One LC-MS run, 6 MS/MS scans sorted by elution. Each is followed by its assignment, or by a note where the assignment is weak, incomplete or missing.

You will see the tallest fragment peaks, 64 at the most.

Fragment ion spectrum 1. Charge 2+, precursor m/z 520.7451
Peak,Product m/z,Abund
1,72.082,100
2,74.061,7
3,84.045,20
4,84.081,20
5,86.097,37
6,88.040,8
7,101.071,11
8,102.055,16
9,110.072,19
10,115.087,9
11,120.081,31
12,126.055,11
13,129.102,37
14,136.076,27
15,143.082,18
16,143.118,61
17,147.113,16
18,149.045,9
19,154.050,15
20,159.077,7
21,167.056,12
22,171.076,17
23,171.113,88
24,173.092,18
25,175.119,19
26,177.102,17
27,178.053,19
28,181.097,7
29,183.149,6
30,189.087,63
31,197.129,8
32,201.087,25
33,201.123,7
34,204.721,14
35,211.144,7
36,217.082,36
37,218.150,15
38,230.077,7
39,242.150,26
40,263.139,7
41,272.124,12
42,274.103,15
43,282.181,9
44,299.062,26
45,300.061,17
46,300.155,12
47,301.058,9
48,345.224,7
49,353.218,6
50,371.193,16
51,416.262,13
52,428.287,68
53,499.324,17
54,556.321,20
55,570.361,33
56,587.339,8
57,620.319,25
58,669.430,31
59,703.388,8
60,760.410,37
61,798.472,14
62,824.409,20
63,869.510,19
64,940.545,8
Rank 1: SEGFGM[Oxidation]AGLR
Certainty: moderate
Peaks accounted for:
175.119: y1
345.224: y3
416.262: y4
620.319: y6
824.409: y8
217.082: b2
274.103: b3
556.321: y6-CH4SO
703.388: y7-CH4SO
760.410: y8-CH4SO
189.087: a2
84.045: immonium E-H2O
86.097: immonium L/I
102.055: immonium E
120.081: immonium F

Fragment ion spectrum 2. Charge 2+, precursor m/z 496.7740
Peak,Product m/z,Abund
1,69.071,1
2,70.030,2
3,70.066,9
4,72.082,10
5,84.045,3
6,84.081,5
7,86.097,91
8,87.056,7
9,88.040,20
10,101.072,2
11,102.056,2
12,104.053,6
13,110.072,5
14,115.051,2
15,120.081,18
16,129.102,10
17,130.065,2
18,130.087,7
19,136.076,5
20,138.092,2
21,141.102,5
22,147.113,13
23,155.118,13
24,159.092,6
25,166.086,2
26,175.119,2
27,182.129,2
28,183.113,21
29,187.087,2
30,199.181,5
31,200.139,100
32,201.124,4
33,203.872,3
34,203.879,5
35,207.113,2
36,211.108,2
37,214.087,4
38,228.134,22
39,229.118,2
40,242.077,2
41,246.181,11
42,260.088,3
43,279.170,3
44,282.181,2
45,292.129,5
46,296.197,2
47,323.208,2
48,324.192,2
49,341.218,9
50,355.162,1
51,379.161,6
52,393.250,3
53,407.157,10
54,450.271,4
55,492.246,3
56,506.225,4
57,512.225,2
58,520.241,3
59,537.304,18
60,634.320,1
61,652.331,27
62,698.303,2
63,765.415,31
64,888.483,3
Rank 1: NLIDSGFVK
Certainty: very strong
Mods: none
Theoretical neutral mass: 991.5338 Da
Precursor mass error: -0.4 ppm
Cleavages seen: 7 of 8
Residues the ladder does not order: N1-L2
Peaks accounted for:
147.113: y1
246.181: y2
393.250: y3
450.271: y4
537.304: y5
652.331: y6
765.415: y7
228.134: b2
341.218: b3
129.102: y1-H2O
130.087: y1-NH3
634.320: y6-H2O
211.108: b2-NH3
323.208: b3-H2O
324.192: b3-NH3
87.056: a1
200.139: a2
201.124: internal ID-CO
229.118: internal ID
242.077: internal DSG-H2O
260.088: internal DSG
292.129: internal SGF
407.157: internal DSGF
72.082: immonium V
84.081: immonium K-NH3
86.097: immonium L/I
88.040: immonium D
120.081: immonium F

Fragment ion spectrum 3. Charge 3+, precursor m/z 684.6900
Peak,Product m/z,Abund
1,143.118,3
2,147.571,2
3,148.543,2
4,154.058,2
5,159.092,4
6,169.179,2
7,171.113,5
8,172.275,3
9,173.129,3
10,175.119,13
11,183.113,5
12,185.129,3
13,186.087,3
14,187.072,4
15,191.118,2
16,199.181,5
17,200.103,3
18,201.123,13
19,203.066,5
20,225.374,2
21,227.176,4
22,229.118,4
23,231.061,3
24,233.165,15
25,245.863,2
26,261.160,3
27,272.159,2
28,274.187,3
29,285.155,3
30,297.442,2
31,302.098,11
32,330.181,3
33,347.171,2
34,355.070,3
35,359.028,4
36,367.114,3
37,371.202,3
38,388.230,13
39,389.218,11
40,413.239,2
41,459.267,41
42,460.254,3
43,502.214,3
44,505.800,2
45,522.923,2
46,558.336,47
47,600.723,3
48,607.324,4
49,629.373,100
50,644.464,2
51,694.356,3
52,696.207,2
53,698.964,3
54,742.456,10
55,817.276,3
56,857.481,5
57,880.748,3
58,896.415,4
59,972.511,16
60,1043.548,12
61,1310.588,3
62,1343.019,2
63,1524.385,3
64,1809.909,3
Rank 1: FLQAFSDSLADDIAVANVR
Certainty: strong
Mods: none
Theoretical neutral mass: 2051.0324 Da
Precursor mass error: +7.7 ppm
Cleavages seen: 16 of 18
Residues the ladder does not order: F1-L2, D7-S8
Peaks accounted for:
175.119: y1
274.187: y2
388.230: y3
459.267: y4
558.336: y5
629.373: y6
742.456: y7
857.481: y8
972.511: y9
1043.548: y10
261.160: b2
389.218: b3
460.254: b4
607.324: b5
694.356: b6
896.415: b8
1310.588: b12
233.165: a2
143.118: internal AV-CO
171.113: internal AV
173.129: internal SL-CO
183.113: internal SL-H2O
185.129: internal LA
186.087: internal AN
187.072: internal AD
200.103: internal QA
201.123: internal SL
203.066: internal SD
229.118: internal DI
231.061: internal DD
272.159: internal SLA
285.155: internal VAN
302.098: internal ADD
347.171: internal QAF

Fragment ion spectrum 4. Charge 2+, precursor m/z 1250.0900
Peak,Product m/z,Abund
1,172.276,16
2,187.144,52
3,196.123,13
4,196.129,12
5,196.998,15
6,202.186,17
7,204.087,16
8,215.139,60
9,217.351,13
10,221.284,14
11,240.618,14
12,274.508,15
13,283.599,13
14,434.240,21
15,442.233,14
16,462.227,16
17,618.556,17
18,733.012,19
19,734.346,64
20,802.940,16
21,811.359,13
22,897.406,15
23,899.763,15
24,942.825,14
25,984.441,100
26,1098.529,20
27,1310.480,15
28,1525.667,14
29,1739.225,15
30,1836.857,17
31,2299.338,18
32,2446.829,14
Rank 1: TILSSC[Carbamidomethyl]WYLNYISYGQDWTK at M+1
Certainty: strong
Mods: carbamidomethylation on C6
Theoretical neutral mass: 2497.1624 Da
Cleavages seen: 6 of 19
Residues the ladder does not order: T1-I2, L3-C6, W7-I12, G15-D17, W18-K20
Peaks accounted for:
434.240: y3
734.346: y6
897.406: y7
984.441: y8
1836.857: y14
215.139: b2
187.144: a2

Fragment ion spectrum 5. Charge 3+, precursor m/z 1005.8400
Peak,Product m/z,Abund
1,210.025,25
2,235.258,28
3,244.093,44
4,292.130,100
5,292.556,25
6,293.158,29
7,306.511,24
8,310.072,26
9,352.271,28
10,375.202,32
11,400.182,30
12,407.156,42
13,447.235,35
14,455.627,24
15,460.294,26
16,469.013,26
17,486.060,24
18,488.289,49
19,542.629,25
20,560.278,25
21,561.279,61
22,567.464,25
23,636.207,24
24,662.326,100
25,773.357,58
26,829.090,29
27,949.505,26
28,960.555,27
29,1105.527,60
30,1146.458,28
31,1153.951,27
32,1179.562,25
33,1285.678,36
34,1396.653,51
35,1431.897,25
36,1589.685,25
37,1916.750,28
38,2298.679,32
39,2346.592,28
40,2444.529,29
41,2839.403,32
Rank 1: IAFGVLDVDQGVAYGIYQDSIQTNGWGK at M+1
Certainty: strong
Mods: none
Theoretical neutral mass: 3013.4822 Da
Cleavages seen: 7 of 27
Residues the ladder does not order: I1-V5, L6-A13, Y14-I16, Y17-Q18, D19-Q22, G25-K28
Peaks accounted for:
447.235: y4
561.279: y5
662.326: y6
1105.527: y10
1396.653: y12
488.289: b5
1285.678: b13
773.357: y7-NH3
460.294: a5
292.130: internal AYG
375.202: internal AFGV
400.182: internal VDQG
407.156: internal YQD

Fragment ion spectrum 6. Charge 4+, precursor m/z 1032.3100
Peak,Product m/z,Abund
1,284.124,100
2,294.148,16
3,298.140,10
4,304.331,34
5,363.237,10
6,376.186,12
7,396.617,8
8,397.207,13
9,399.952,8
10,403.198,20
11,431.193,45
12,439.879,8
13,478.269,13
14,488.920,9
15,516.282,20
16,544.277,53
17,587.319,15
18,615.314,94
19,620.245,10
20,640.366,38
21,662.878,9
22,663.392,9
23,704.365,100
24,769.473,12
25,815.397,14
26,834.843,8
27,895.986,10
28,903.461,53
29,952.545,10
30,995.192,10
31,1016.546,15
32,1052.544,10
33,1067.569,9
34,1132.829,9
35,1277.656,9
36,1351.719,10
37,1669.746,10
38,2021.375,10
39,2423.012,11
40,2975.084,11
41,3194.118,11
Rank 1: IIPADFLAPVETQNPIADGVHHTILLANFLAQPEALM[Oxidation]K at M+2
Certainty: weak
Peaks accounted for:
294.148: y2
478.269: y4
704.365: y6
903.461: y8
1016.546: y9
1277.656: y11
640.366: y6-CH4SO
815.397: y7-NH3
952.545: y9-CH4SO
284.124: internal PAD
298.140: internal PEA
376.186: internal DFL
397.207: internal IPAD
431.193: internal PADF
544.277: internal PADFL
615.314: internal PADFLA

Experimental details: Digestion of the proteins employed trypsin. Note that the instrument was Q Exactive.